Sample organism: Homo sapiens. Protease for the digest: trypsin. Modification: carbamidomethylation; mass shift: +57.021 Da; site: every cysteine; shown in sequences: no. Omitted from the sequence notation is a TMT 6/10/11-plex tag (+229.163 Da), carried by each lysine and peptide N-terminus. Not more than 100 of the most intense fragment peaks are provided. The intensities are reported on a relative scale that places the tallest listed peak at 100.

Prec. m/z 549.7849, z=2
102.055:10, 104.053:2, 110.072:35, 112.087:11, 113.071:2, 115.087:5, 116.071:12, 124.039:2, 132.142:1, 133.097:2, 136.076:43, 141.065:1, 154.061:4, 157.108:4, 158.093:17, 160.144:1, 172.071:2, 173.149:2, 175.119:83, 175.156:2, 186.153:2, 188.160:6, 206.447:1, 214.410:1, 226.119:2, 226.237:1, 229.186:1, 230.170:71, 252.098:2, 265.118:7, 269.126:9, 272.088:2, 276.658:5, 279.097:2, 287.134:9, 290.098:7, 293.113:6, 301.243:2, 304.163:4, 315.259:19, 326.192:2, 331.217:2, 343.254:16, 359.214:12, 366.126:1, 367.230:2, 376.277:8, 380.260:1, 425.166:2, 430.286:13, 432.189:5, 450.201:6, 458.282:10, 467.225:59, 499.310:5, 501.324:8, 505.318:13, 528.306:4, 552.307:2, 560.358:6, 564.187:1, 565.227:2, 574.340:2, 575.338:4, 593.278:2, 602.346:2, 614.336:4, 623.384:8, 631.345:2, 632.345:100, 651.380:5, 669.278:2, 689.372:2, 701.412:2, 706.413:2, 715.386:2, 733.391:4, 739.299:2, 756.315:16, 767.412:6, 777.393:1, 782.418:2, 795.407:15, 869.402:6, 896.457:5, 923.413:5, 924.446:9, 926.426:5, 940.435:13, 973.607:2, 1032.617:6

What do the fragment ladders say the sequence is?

Charge 2+ and m/z 549.7849 put the neutral mass of the precursor at 1097.555 Da.

Series: y; read from: C-terminus; start: water plus a proton (19.018):
y1 175.119: +156.101 = R
y2 304.163: +129.044 = E
y3 467.225: +163.062 = Y
y5 669.278: +202.053 = a gap that may be D + S (this step gives no order)
y6 756.315: +87.037 = S
Going from the last y ion to the whole peptide (MH+): 342.25 = L/I with the terminal +229.16

The b series goes from the N-terminus, and its starting value is a proton (1.007):
b1 343.254: +342.247 = L/I with the terminal +229.16
b2 430.286: +87.032 = S
b4 632.345: +202.059 = a gap that may be A + M, or D + S (this step gives no order)
b5 795.407: +163.062 = Y
b6 924.446: +129.039 = E
Mass difference, last b ion to MH+ minus H2O: 156.11 = R

The steps fix LS(202.059 Da)YER, where a mass stands for residues that they leave open. L = Leu or Ile.

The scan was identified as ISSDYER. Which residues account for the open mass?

SD weighs 202.059, for the gap of 202.059.
Peptide mass: 1097.556 Da (calculated).

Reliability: high
Assigned peaks:
175.119 y(1)+
304.163 y(2)+
467.225 y(3)+
669.278 y(5)+
756.315 y(6)+
343.254 b(1)+
430.286 b(2)+
632.345 b(4)+
795.407 b(5)+
924.446 b(6)+
157.108 y(1)-H2O+
158.093 y(1)-NH3+
287.134 y(2)-NH3+
450.201 y(3)-NH3+
565.227 y(4)-NH3+
499.310 b(3)-H2O+
614.336 b(4)-H2O+
777.393 b(5)-H2O+
315.259 a(1)+
767.412 a(5)+
896.457 a(6)+
265.118 internal-YE-CO
272.088 internal-SSD-H2O
279.097 internal-DY
290.098 internal-SSD
293.113 internal-YE
366.126 internal-SDY
102.055 E immonium
112.087 R-NH3 immonium
136.076 Y immonium
230.170 cleaved tag